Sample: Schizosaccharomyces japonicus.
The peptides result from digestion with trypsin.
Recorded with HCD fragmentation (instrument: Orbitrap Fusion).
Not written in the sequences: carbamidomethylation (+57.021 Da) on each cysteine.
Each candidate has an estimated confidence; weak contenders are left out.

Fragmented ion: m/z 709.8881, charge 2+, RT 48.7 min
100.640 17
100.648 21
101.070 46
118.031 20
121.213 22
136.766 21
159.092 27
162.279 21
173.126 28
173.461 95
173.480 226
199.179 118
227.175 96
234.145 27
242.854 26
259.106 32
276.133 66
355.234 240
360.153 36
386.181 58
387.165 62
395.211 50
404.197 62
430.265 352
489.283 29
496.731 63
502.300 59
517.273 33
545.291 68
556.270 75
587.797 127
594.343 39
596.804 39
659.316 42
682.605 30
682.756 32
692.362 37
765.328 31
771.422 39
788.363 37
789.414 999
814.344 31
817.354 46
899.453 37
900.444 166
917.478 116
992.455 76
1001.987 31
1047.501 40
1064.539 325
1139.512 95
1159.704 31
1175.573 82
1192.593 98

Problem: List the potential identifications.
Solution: IIQFQPFDPVSK (99%)

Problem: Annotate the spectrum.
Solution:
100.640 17 unknown
100.648 21 unknown
101.070 46 imm(Q)
118.031 20 unknown
121.213 22 unknown
136.766 21 unknown
159.092 27 unknown
162.279 21 unknown
173.126 28 unknown
173.461 95 unknown
173.480 226 unknown
199.179 118 a2
227.175 96 b2
234.145 27 y2
242.854 26 unknown
259.106 32 unknown
276.133 66 internal QF
355.234 240 b3
360.153 36 internal PFD
386.181 58 unknown
387.165 62 unknown
395.211 50 y7 2+
404.197 62 unknown
430.265 352 y4
489.283 29 unknown
496.731 63 unknown
502.300 59 b4
517.273 33 internal IQFQ
545.291 68 y5
556.270 75 unknown
587.797 127 y10-H2O 2+
594.343 39 unknown
596.804 39 y10 2+
659.316 42 unknown
682.605 30 unknown
682.756 32 unknown
692.362 37 y6
765.328 31 unknown
771.422 39 unknown
788.363 37 unknown
789.414 999 y7
814.344 31 unknown
817.354 46 unknown
899.453 37 y8-H2O
900.444 166 y8-NH3
917.478 116 y8
992.455 76 unknown
1001.987 31 unknown
1047.501 40 unknown
1064.539 325 y9
1139.512 95 unknown
1159.704 31 unknown
1175.573 82 y10-NH3
1192.593 98 y10

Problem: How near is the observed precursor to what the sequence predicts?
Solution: The m/z calculates to 709.8876, so the error is +0.8 ppm.

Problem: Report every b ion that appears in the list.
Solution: b2, b3 and b4.